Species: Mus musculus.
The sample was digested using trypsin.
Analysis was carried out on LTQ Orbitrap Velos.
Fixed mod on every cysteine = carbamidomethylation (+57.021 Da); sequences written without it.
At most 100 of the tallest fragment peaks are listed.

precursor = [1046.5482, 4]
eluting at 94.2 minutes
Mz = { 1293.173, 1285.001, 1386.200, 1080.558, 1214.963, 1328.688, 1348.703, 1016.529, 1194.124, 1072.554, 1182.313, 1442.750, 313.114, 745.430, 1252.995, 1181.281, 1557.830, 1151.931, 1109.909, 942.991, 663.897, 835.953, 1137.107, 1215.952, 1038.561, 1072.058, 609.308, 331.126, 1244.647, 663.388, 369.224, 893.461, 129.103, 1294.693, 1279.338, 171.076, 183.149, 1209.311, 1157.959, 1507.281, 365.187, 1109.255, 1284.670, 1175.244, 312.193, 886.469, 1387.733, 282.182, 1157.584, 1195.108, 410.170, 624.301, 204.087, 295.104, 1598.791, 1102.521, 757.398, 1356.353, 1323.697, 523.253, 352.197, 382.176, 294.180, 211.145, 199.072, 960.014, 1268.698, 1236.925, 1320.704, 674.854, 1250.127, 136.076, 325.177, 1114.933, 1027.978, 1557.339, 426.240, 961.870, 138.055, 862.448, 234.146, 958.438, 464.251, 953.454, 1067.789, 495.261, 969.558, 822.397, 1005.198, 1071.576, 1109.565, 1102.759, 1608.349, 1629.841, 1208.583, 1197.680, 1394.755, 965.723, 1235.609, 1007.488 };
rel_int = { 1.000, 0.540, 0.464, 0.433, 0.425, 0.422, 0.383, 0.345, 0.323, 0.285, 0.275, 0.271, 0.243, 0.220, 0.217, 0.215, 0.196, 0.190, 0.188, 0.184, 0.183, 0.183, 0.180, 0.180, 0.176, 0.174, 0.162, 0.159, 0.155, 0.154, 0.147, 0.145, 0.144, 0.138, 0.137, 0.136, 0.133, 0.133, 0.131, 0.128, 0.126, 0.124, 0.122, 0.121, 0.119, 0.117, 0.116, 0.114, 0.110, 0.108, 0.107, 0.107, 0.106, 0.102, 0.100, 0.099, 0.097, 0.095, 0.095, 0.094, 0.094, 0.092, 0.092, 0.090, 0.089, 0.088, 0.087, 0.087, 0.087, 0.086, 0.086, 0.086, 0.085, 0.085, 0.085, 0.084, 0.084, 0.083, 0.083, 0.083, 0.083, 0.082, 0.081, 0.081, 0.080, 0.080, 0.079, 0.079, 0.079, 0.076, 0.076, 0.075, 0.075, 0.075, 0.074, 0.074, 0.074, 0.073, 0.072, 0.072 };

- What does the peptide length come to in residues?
  It has 37 residues.

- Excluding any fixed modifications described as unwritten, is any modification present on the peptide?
  Yes. Modification entry: deamidation on N23.

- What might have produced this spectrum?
  1) ESNPLTAQQTTKLDAPTNLQFVN(+0.98)ETDRTVLVTWTPPR [90%]

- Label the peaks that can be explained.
  369.224 [y3], 757.398 [y6], 969.558 [y8], 663.388 [y11²⁺], 835.953 [y14²⁺], 893.461 [y15²⁺], 942.991 [y16²⁺], 1016.529 [y17²⁺], 1080.558 [y18²⁺], 1137.107 [y19²⁺], 1194.124 [y20²⁺], 1244.647 [y21²⁺], 1293.173 [y22²⁺], 862.448 [y22³⁺], 1328.688 [y23²⁺], 1386.200 [y24²⁺], 1442.750 [y25²⁺], 1557.339 [y27²⁺], 1038.561 [y27³⁺], 1114.933 [y29³⁺], 1181.281 [y31³⁺], 1214.963 [y32³⁺], 1285.001 [y34³⁺], 331.126 [b3], 1598.791 [b15], 1109.909 [b30³⁺], 352.197 [y3-NH3], 1072.058 [y18-NH3²⁺], 1284.670 [y22-NH3²⁺], 199.072 [b2-H2O], 313.114 [b3-H2O], 410.170 [b4-H2O], 523.253 [b5-H2O], 624.301 [b6-H2O], 183.149 [PL-CO internal], 211.145 [PL internal], 294.180 [PLT-H2O internal], 312.193 [PLT internal], 1072.554 [y18-NH3²⁺ isotope], 1557.830 [y27²⁺ isotope]